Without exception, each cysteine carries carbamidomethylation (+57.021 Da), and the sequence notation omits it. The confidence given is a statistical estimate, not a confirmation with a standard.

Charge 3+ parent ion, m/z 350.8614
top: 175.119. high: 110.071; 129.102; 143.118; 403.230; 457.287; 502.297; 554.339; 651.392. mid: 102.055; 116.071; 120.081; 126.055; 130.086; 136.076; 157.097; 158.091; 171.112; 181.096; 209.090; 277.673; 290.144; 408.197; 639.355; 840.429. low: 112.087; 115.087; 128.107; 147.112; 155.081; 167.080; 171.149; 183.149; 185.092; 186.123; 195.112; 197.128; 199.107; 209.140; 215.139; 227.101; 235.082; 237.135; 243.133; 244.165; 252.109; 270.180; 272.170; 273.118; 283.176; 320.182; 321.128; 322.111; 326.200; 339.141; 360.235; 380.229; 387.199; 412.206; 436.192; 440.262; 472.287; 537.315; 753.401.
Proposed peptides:
- LPSNHVIDR - 0.99
Molecular formula: C45H75N15O14
Theoretical neutral mass: 1049.5618 Da
Mass error: +0.5 ppm
Share of listed intensity explained: 38%
Bond coverage: 7 of 8
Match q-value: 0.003
From protein: Protein arginine N-methyltransferase 5 (PRMT5, O14744)
Cleavage: one end was not made by the enzyme
Order not fixed by the main ion series: L1-P2
Matched peaks: 110.071: imm H; 112.087: imm R-NH3; 158.091: y1-NH3; 175.119: y1; 183.149: a2; 270.180: a3; 273.118: y2-NH3; 290.144: y2; 320.182: y5 2+; 321.128: internal SNH-H2O; 339.141: internal SNH; 403.230: y3; 412.206: y7-NH3 2+; 436.192: internal PSNH; 502.297: y4; 639.355: y5; 753.401: y6; 840.429: y7

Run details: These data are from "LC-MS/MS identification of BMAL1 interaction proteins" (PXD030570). The origin of the sample is Homo sapiens. Digestion protease: trypsin. Fragmentation by HCD; spectra measured on Q Exactive.